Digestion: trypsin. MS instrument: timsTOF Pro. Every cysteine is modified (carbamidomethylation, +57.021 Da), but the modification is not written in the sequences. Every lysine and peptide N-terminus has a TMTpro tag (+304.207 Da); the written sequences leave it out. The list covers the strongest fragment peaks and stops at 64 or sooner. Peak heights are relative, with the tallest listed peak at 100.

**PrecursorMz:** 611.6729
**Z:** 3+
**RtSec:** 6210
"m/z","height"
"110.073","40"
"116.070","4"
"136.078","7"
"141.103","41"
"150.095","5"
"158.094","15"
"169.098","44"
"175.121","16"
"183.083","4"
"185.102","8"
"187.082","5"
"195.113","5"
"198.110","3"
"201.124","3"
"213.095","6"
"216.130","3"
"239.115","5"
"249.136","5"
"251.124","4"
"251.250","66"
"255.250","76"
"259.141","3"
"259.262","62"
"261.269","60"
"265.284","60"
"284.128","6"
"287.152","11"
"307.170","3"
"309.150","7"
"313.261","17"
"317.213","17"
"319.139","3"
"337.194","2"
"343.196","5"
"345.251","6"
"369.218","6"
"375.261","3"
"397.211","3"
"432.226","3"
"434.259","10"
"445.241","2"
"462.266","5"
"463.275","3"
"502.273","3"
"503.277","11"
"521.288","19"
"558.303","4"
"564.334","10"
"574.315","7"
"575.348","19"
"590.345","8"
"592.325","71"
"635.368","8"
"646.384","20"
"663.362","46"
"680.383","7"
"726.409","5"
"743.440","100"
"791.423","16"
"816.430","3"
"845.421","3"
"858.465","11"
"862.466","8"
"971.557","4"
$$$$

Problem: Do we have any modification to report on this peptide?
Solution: No, none.

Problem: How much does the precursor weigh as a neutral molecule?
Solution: Using (m/z − 1.00728) × 3, the mass is 1831.997 Da.

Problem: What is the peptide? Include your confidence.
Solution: ESAAQALDPAISVTR, probability 99%

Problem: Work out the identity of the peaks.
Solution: 158.094 y1-NH3 | 175.121 y1 | 259.141 y2-NH3 | 434.259 b1 | 445.241 y4-NH3 | 462.266 y4 | 503.277 b2-H2O | 521.288 b2 | 564.334 a3 | 574.315 b3-H2O | 575.348 y5 | 592.325 b3 | 635.368 a4 | 646.384 y6 | 663.362 b4 | 726.409 y7-NH3 | 743.440 y7 | 791.423 b5 | 845.421 b6-NH3 | 858.465 y8 | 862.466 b6 | 971.557 y9

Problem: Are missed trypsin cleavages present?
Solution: It has none.

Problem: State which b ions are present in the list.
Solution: b1, b2, b3, b4, b5 and b6.

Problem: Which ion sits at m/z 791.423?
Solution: m/z: 791.423 | Ion: b5 | Description: the first 5 residues (ESAAQ), charge 1+